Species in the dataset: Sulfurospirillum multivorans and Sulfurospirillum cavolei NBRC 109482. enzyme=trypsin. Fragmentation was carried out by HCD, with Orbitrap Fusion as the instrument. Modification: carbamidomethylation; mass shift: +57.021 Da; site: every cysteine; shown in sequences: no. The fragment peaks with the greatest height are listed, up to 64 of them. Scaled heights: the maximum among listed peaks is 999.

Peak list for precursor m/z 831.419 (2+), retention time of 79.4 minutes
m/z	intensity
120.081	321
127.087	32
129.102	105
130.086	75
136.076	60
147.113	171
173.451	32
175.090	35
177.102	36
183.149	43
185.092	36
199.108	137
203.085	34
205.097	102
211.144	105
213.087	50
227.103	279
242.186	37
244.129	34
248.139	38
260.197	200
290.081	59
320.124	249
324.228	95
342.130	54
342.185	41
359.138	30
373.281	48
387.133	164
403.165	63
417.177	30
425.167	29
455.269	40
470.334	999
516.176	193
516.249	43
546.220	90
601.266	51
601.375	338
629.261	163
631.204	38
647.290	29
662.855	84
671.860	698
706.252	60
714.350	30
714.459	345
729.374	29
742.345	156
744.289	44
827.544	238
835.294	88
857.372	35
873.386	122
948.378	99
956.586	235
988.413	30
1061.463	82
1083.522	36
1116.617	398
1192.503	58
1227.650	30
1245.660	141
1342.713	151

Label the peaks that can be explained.
y1 (147.113), y2 (260.197), y3 (373.281), y4 (470.334), y5 (601.375), y6 (714.459), y7 (827.544), y8 (956.586), y9 (1116.617), y10 (1245.660), y11 (1342.713), y11++ (671.860), y12++ (729.374), b2 (205.097), b3 (320.124), b4 (417.177), b5 (546.220), b6 (706.252), b7 (835.294), b8 (948.378), b9 (1061.463), b10 (1192.503), y1-H2O (129.102), y1-NH3 (130.086), y2-H2O (242.186), y10-H2O (1227.650), y11-H2O++ (662.855), a2 (177.102), PL-CO internal (183.149), DP-CO internal (185.092), PE-CO internal (199.108), PL internal (211.144), DP internal (213.087), PE internal (227.103), EC internal (290.081), PLL internal (324.228), DPE internal (342.130), LMP internal (342.185), PEC internal (387.133), CEI internal (403.165), ILMP internal (455.269), PECE internal (516.176), CEIL internal (516.249), PECEI internal (629.261), PECEIL internal (742.345), imm. F (120.081)

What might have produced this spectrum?
FGDPECEILMPLLK
Conf.: very high

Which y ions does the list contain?
y1, y2, y3, y4, y5, y6, y7, y8, y9, y10, y11 and y12.